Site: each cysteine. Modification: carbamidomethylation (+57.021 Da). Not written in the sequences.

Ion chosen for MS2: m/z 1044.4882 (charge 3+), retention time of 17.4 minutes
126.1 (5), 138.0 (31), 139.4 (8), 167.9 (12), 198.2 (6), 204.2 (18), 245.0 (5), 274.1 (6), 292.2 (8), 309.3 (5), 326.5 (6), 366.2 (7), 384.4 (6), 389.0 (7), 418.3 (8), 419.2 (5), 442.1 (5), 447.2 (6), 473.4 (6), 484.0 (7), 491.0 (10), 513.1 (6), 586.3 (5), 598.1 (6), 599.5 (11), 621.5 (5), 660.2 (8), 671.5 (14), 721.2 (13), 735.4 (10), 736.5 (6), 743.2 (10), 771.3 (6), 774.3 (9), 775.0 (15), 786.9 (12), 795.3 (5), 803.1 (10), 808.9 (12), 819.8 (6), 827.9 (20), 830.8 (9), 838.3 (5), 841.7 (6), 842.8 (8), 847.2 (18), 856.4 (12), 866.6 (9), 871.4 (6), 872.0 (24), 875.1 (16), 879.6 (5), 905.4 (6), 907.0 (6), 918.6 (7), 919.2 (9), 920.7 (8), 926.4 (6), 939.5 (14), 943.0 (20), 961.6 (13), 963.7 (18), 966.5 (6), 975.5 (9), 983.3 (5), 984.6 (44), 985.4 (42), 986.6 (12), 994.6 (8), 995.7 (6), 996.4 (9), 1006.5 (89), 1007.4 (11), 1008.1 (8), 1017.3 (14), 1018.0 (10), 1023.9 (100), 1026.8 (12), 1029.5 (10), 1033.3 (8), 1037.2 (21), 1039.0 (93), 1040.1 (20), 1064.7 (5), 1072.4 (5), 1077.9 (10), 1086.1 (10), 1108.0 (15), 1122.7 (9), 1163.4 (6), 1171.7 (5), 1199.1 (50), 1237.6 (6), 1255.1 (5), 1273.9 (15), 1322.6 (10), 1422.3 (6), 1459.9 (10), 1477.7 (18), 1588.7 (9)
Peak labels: 735.4 [y6] | 961.6 [y8 +PE] | 1273.9 [y11 +QAL] | 827.9 [y15^2+] | 1064.7 [y20^2+] | 1108.0 [y21^2+ +S] | 245.0 [b2 +ED] | 660.2 [b6] | 1477.7 [b14] | 1029.5 [b20^2+] | 1086.1 [b21^2+ +L] | 1199.1 [b23^2+ +PE] | 473.4 [y4-H2O] | 771.3 [b7-H2O]
Assignment: EDSKEAEKSGEATDGARPQALPEPM[Oxidation]QESK (high)
PTMs: oxidation on M25
Calculated mass: 3130.4361 Da
Bond coverage: 9 of 28
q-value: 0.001
Taxon: Homo sapiens

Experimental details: The biological material was derived from Homo sapiens. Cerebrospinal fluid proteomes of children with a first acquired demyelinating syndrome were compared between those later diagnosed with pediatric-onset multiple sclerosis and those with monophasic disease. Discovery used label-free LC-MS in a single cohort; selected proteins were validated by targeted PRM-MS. Sample conditions: material: cerebrospinal fluid; time: first demyelinating attack. Digestion: trypsin. For these measurements the instrument was Orbitrap Fusion. Expect fragment mass errors of up to 0.5 m/z.